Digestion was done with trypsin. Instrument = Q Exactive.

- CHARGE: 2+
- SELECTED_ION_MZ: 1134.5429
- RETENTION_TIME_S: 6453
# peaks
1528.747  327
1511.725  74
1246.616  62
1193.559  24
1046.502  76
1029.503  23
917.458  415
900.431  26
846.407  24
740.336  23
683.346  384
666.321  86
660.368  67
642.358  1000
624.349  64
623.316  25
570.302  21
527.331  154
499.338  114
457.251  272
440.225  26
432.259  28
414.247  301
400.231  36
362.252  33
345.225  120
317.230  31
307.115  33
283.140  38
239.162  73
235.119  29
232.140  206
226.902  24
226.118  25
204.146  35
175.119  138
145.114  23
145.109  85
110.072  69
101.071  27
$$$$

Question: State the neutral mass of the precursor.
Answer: 2267.071 Da, where the mass equals 2 times (m/z − 1.00728).

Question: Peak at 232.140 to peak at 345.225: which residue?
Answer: A gap of 113.085 fits leucine or isoleucine (L/I), residue mass 113.084.

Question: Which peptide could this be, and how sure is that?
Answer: (+144.10)-SLS(+79.97)LDPGQSLEPHPEGPQR
Estimated probability: 0.99

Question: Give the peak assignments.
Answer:
- 642.36: b5-H3PO4
- 917.46: y8
- 683.35: y6
- 1528.75: y14
- 414.25: b3-H3PO4
- 457.25: y4
- 232.14: b1
- 527.33: b4-H3PO4
- 175.12: y1
- 345.23: b2
- 666.32: y6-NH3
- 145.11: tag ion
- 1046.50: y9
- 1511.73: y14-NH3
- 110.07: imm(H)
- 1246.62: y11
- 283.14: internal PGQ
- 400.23: y3
- 204.15: a1
- 317.23: a2
- 235.12: internal PH
- 101.07: imm(Q)
- 900.43: y8-NH3
- 440.23: y4-NH3
- 226.12: internal PQ
- 740.34: b5

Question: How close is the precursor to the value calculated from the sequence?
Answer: The calculated m/z comes out at 1134.5425, for an error of +0.3 ppm.

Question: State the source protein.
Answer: FYVE, RhoGEF and PH domain-containing protein 1 (Fgd1, P52734), residues 114 to 132.

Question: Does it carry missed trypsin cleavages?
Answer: It has none.